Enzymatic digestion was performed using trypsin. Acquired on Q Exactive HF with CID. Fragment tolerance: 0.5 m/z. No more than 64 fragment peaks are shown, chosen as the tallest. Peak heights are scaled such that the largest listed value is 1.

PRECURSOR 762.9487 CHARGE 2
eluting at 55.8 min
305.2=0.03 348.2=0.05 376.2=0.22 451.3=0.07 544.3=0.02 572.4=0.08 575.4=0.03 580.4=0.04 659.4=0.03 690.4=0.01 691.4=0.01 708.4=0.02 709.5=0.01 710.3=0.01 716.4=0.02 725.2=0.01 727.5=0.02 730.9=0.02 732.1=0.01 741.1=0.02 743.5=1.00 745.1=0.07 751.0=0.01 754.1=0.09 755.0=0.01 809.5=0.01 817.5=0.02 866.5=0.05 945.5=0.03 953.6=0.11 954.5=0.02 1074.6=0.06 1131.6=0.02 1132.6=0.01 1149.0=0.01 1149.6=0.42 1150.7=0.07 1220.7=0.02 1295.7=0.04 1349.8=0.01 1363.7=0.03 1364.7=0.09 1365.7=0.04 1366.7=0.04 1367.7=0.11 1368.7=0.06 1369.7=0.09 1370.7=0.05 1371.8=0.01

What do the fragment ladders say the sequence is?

The 2+ precursor ion, m/z 762.9487, has neutral mass 1523.883 Da.

y ladder from the C-terminus, baseline water + proton = 19.018:
y1 451.3: +432.3 = K(+304.21)
y2 580.4: +129.1 = E
y3 708.4: +128.0 = Q
y5 866.5: +158.1 = a gap that may be A + S, or G + T (this step gives no order)
y6 953.6: +87.1 = S
y8 1149.6: +196.0 = a gap that may be P + V (this step gives no order)
Whole peptide (MH+) minus the last y ion: 375.3 = A with the terminal +304.21

Reading the b ions from the N-terminus, with a proton (1.007) as the start:
b1 376.2: +375.2 = A with the terminal +304.21
b3 572.4: +196.2 = a gap that may be P + V (this step gives no order)
b4 659.4: +87.0 = S
b5 716.4: +57.0 = G
b7 945.5: +229.1 = a gap that may be D + N, or Q + T (this step gives no order)
b8 1074.6: +129.1 = E
Last b -> MH+ - H2O (whole peptide): 432.3 = K(+304.21)

From b 716.4, y 708.4 and the neutral mass: 101.1 = T

Together the steps give [+304.2071]-A(196.2 Da)SGTQEK[+304.2071], with each open stretch written as its mass.

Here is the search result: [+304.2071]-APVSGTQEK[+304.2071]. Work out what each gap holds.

- PV: calculated 196.121, observed 196.2
Total: 1523.880 Da calculated, 1523.883 Da from the precursor.

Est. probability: 99%
What each peak is: 451.3 = y1 | 580.4 = y2 | 708.4 = y3 | 866.5 = y5 | 953.6 = y6 | 1149.6 = y8 | 575.4 = y8++ | 376.2 = b1 | 572.4 = b3 | 659.4 = b4 | 716.4 = b5 | 945.5 = b7 | 1074.6 = b8 | 1131.6 = y8-H2O | 348.2 = a1 | 544.3 = a3 | 754.1 = precursor-H2O++ | 709.5 = y3 isotope | 954.5 = y6 isotope | 1150.7 = y8 isotope